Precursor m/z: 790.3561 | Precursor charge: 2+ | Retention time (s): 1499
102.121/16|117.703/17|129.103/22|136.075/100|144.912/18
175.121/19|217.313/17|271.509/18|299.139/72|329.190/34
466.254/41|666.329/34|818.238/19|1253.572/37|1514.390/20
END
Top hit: YYTDEELAEHPGR
Chance of being right: 90%
PTMs: none; Chemical formula: C69H98N18O25; Precursor mass error: +1.6 ppm; Matched intensity: 70%; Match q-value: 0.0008; Neutral mass: 1578.698 Da
Peaks accounted for: {"136.075": "immonium Y", "175.121": "y1", "299.139": "a2", "329.190": "y3", "466.254": "y4", "666.329": "y6", "1253.572": "y11"}

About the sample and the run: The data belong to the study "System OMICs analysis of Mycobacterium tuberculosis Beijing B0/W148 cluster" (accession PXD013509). The sample derives from Mycobacterium tuberculosis. Conditions of this sample: material: cells; medium: Middlebrook 7H9 with OADC; extract: whole-cell lysate, in-gel trypsin digest. The protease used was trypsin. Measured on Q Exactive.